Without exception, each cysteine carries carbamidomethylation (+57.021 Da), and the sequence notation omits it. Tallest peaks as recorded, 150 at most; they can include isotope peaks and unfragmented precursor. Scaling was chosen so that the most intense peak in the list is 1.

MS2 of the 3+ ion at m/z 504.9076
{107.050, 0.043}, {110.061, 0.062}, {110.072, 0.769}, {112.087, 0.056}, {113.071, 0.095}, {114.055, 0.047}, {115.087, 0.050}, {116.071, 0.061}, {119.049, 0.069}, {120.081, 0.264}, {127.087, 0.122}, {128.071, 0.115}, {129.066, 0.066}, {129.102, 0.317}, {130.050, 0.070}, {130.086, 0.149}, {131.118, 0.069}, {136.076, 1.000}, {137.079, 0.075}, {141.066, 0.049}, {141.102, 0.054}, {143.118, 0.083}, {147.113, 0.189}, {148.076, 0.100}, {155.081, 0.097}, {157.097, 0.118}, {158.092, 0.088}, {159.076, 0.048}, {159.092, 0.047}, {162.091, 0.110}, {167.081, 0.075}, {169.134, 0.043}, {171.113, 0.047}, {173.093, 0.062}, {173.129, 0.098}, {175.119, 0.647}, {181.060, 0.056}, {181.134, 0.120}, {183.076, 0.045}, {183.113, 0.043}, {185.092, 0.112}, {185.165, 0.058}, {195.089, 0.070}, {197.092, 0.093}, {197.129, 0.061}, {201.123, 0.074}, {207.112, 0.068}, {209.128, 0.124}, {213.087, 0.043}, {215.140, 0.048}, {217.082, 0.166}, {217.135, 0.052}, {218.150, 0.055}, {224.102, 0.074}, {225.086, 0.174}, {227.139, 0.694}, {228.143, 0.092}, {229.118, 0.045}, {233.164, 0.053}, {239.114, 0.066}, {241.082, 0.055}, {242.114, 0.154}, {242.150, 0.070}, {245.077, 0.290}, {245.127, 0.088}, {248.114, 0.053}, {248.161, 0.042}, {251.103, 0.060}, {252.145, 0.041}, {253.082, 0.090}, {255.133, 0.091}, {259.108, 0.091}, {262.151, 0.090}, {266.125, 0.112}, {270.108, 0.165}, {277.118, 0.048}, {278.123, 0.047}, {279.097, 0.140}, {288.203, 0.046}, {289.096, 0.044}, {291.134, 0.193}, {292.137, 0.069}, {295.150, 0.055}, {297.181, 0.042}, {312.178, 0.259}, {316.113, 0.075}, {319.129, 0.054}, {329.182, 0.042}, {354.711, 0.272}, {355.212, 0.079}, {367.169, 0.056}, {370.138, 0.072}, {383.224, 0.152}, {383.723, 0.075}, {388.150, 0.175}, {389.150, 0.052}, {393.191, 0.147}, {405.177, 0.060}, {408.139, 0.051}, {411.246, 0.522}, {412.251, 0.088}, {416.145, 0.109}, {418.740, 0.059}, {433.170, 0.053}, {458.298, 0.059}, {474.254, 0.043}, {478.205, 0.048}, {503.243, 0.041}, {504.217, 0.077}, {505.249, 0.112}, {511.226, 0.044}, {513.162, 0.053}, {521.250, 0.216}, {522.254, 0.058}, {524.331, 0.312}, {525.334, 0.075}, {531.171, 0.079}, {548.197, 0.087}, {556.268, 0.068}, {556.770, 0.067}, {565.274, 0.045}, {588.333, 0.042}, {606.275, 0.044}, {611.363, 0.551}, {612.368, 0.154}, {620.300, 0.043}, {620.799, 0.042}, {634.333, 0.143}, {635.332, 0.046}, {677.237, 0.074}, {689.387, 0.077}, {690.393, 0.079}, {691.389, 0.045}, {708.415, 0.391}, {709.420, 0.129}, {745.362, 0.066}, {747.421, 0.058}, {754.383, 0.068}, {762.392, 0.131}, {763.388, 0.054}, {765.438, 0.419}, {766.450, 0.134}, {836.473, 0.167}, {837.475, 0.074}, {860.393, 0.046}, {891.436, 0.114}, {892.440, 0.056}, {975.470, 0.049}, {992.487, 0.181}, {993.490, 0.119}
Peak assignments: 175.119 y(1) +R; 312.178 y(2) +H; 411.246 y(3) +V; 524.331 y(4) +I; 611.363 y(5) +S; 708.415 y(6) +P; 354.711 y(6)²⁺; 765.438 y(7) +G; 383.224 y(7)²⁺; 836.473 y(8) +A; 418.740 y(8)²⁺; 141.066 b(1) +[Carbamyl]-P; 270.108 b(2) +E; 433.170 b(3) +Y; 548.197 b(4) +D; 677.237 b(5) +E; 158.092 y(1)-NH3; 295.150 y(2)-NH3; 297.181 y(5)-H2O²⁺; 747.421 y(7)-H2O; 474.254 y(9)-H2O²⁺; 113.071 a(1); 242.114 a(2); 405.177 a(3); 127.087 int(GP-CO); 129.066 int(AG); 155.081 int(GP); 157.097 int(PS-CO); 167.081 int(PS-H2O); 173.129 int(SI-CO); 183.113 int(SI-H2O); 185.092 int(PS); 201.123 int(SI); 217.082 int(DE-CO); 245.077 int(DE); 251.103 int(YD-CO); 279.097 int(YD); 316.113 int(DEA); 408.139 int(EYD); 110.072 Imm-H; 112.087 Imm-R-NH3; 136.076 Imm-Y; 137.079 Imm-Y+i; 355.212 y(6)²⁺+i; 383.723 y(7)²⁺+i; 412.251 y(3)+i; 525.334 y(4)+i; 612.368 y(5)+i; 709.420 y(6)+i; 837.475 y(8)+i
Peptide call: [Carbamyl]-PEYDEAGPSIVHR - 0.99
Modifications: carbamylation on the N-terminus
Protein's organism: Homo sapiens
Measured neutral mass: 1511.701 Da
Order not shown by the fragments: none

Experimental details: The material is from Homo sapiens. Enzymatic digestion was performed using trypsin. Method used for fragmentation: HCD.